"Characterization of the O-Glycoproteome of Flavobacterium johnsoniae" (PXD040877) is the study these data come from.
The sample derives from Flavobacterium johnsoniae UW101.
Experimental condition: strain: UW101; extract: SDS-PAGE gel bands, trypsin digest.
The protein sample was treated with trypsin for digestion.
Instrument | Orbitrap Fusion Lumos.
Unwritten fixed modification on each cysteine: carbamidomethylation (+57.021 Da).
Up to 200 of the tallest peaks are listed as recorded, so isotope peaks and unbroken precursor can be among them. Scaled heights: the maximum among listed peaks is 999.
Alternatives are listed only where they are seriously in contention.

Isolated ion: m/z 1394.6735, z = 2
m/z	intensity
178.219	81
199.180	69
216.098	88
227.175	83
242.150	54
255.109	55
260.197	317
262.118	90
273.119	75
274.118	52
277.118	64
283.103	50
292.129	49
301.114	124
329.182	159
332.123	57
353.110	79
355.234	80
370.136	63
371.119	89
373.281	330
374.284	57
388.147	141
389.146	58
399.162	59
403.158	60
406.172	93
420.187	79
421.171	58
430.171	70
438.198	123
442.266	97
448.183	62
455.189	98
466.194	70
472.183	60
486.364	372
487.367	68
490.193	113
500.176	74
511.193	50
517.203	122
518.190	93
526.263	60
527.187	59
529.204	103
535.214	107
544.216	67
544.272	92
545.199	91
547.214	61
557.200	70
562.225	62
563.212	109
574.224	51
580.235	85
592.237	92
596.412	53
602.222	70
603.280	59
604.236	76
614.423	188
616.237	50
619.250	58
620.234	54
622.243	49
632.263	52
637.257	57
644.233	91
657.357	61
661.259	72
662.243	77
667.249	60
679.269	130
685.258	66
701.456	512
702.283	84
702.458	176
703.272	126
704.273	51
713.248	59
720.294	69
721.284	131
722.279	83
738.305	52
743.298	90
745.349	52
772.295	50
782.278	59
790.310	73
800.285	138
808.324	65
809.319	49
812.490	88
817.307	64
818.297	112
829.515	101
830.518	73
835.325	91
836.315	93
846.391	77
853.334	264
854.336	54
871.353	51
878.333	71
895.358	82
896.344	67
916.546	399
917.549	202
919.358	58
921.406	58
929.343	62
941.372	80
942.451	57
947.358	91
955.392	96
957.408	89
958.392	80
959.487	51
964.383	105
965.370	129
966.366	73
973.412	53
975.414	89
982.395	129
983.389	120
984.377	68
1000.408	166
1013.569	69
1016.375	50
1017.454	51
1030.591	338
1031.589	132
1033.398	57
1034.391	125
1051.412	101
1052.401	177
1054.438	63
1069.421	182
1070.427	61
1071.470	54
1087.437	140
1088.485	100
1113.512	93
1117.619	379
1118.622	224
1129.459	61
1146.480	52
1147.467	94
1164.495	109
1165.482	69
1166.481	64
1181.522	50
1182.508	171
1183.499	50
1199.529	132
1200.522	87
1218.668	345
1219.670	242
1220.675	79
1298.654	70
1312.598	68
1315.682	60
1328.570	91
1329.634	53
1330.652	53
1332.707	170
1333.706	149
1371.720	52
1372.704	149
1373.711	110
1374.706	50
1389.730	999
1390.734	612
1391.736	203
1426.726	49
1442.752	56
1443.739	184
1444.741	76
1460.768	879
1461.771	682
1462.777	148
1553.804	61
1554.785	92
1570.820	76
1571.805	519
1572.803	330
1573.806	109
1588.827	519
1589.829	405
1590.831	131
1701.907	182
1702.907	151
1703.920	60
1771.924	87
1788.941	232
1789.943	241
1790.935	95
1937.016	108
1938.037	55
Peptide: SSSGFNGTDFSIQAGNTSNSQSQLLIK
Match confidence: 0.99
Lower-ranked matches: none in contention
Precursor mass error: +0.5 ppm
Matched intensity: 66%
From protein: Uncharacterized protein (Fjoh_2051, A5FI91)
Taxon: Flavobacterium johnsoniae
Neutral mass: 2787.332 Da
Order taken from the database: S1-F5, I26-K27
Interpreted peaks: 260.197 y2, 373.281 y3, 486.364 y4, 614.423 y5, 701.456 y6, 829.515 y7, 916.546 y8, 1030.591 y9, 1117.619 y10, 1218.668 y11, 1332.707 y12, 1389.730 y13, 1460.768 y14, 1588.827 y15, 1701.907 y16, 1788.941 y17, 466.194 b5, 580.235 b6, 637.257 b7, 738.305 b8, 853.334 b9, 1000.408 b10, 1087.437 b11, 1328.570 b13, 812.490 y7-NH3, 1013.569 y9-NH3, 1315.682 y12-NH3, 1371.720 y13-H2O, 1372.704 y13-NH3, 1442.752 y14-H2O, 1443.739 y14-NH3, 1570.820 y15-H2O, 1571.805 y15-NH3, 1771.924 y17-NH3, 301.114 b4-H2O, 448.183 b5-H2O, 562.225 b6-H2O, 563.212 b6-NH3, 619.250 b7-H2O, 620.234 b7-NH3, 720.294 b8-H2O, 721.284 b8-NH3, 835.325 b9-H2O, 982.395 b10-H2O, 1069.421 b11-H2O, 1182.508 b12-H2O, 438.198 a5, 199.180 int(LL-CO), 216.098 int(NT), 227.175 int(LL), 242.150 int(IQ), 255.109 int(NGT-H2O), 262.118 int(FN), 273.119 int(NGT), 274.118 int(SGF-H2O), 292.129 int(SGF), 329.182 int(SIQ), 355.234 int(QLL), 388.147 int(NGTD), 406.172 int(SGFN), 420.187 int(FNGT), 421.171 int(GTDF), 442.266 int(SQLL), 374.284 y3 isotope, 389.146 int(NGTD) isotope, 487.367 y4 isotope, 702.458 y6 isotope, 830.518 y7 isotope, 854.336 b9 isotope, 917.549 y8 isotope, 1031.589 y9 isotope, 1070.427 b11-H2O isotope, 1118.622 y10 isotope, 1219.670 y11 isotope, 1220.675 y11 2nd isotope, 1333.706 y12 isotope, 1373.711 y13-NH3 isotope, 1374.706 y13-NH3 2nd isotope, 1390.734 y13 isotope, 1391.736 y13 2nd isotope, 1444.741 y14-NH3 isotope, 1461.771 y14 isotope, 1462.777 y14 2nd isotope, 1572.803 y15-NH3 isotope, 1573.806 y15-NH3 2nd isotope, 1589.829 y15 isotope, 1590.831 y15 2nd isotope, 1702.907 y16 isotope, 1703.920 y16 2nd isotope, 1789.943 y17 isotope, 1790.935 y17 2nd isotope